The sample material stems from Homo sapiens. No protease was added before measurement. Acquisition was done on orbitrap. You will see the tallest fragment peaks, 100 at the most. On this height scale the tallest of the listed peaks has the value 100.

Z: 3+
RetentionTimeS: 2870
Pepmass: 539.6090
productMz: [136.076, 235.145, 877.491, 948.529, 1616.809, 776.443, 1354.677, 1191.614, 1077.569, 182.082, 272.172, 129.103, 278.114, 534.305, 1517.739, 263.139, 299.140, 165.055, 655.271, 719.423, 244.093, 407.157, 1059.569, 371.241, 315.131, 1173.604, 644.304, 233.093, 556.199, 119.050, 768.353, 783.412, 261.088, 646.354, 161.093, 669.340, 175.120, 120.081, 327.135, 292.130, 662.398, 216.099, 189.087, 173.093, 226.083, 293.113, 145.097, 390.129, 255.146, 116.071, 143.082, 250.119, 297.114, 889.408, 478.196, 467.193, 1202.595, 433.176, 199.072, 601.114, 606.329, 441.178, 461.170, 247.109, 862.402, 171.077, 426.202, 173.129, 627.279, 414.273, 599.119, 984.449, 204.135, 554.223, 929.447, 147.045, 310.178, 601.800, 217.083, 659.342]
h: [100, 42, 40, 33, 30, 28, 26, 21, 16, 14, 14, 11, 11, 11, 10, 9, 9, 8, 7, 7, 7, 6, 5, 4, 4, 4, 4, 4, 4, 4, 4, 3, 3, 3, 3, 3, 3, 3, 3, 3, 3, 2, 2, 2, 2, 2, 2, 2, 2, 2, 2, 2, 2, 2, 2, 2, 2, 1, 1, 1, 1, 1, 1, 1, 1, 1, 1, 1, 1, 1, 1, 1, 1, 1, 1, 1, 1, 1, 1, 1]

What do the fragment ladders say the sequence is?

A neutral mass of 1615.805 Da follows from the precursor at m/z 539.6090 with charge 3+.

Starting from water plus a proton (19.018), the y series reads from the C-terminus:
y1 175.120: +156.102 = R
y2 272.172: +97.052 = P
y3 371.241: +99.069 = V
y4 534.305: +163.064 = Y
y5 662.398: +128.093 = K
y6 719.423: +57.025 = G
y7 776.443: +57.020 = G
y8 877.491: +101.048 = T
y9 948.529: +71.038 = A
y10 1077.569: +129.040 = E
y11 1191.614: +114.045 = N
y12 1354.677: +163.063 = Y
y13 1517.739: +163.062 = Y
Delta mass, final y ion to intact peptide (MH+): 99.07 = V

The b ladder begins at 1.007 (a proton) and is read from the N-terminus:
b2 263.139: +262.132 = possibly V + Y
b3 426.202: +163.063 = Y

We match the spectrum to VYYNEATGGKYVPR, calculated mass 1615.799 Da.

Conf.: firm
Explained peaks:
- 175.120: y1+ +R
- 272.172: y2+ +P
- 371.241: y3+ +V
- 534.305: y4+ +Y
- 662.398: y5+ +K
- 719.423: y6+ +G
- 776.443: y7+ +G
- 877.491: y8+ +T
- 948.529: y9+ +A
- 1077.569: y10+ +E
- 1191.614: y11+ +N
- 1354.677: y12+ +Y
- 1517.739: y13+ +Y
- 263.139: b2+ +VY
- 426.202: b3+ +Y
- 255.146: y2-NH3+
- 1059.569: y10-H2O+
- 1173.604: y11-H2O+
- 235.145: a2+
- 1616.809: precursor+
- 145.097: AT-CO internal
- 173.093: AT internal
- 216.099: TGG internal
- 226.083: NE-H2O internal
- 244.093: NE internal
- 250.119: YN-CO internal
- 278.114: YN internal
- 299.140: YY-CO internal
- 315.131: NEA internal
- 327.135: YY internal
- 407.157: YNE internal
- 441.178: YYN internal
- 478.196: YNEA internal
- 136.076: imm(Y)